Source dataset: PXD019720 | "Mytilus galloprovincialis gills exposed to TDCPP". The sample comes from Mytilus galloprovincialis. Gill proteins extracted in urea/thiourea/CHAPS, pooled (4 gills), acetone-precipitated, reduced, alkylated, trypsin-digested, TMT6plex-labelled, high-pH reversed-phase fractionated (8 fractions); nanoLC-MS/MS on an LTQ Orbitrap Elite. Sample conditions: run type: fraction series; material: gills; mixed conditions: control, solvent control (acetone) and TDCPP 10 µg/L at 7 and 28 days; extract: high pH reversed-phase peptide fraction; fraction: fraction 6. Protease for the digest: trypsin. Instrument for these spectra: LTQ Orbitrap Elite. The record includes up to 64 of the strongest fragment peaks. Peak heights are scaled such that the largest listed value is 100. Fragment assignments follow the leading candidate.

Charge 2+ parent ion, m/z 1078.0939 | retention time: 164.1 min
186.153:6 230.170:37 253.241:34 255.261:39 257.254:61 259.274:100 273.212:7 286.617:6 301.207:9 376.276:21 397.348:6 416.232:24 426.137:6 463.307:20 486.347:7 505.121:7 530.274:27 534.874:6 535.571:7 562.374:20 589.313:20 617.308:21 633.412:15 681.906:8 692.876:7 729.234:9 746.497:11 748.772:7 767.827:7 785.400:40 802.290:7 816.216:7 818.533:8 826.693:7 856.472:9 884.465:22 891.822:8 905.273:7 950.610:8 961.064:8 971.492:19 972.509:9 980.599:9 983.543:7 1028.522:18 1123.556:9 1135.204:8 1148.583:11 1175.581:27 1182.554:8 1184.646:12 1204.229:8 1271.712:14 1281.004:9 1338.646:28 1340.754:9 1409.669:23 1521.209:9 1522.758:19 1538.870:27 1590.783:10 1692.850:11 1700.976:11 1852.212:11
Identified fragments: 230.17 whole tag, 273.21 a_1, 301.21 b_1, 376.28 y_1, 416.23 b_2, 463.31 y_2, 530.27 b_3, 562.37 y_3, 589.31 a_4, 617.31 b_4, 633.41 y_4, 746.50 y_5, 785.40 b_6, 856.47 a_7, 884.47 b_7, 971.49 b_8, 980.60 y_7, 1028.52 b_9, 1175.58 b_10, 1271.71 y_10, 1338.65 b_11, 1409.67 b_12, 1522.76 b_13, 1538.87 y_13, 1692.85 b_15
Candidate: (+229.16)-ADNSPAVSGFYAIAVSK(+229.16)
Estimated probability: 0.99
Elemental formula: C92[13C]8H157N21[15N]2O29 | Error: +0.3 ppm | Matched intensity: 49% | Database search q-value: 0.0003 | Organism: Mytilus galloprovincialis | Precursor neutral mass: 2154.173 Da | Stretches of unproven order: P5-A6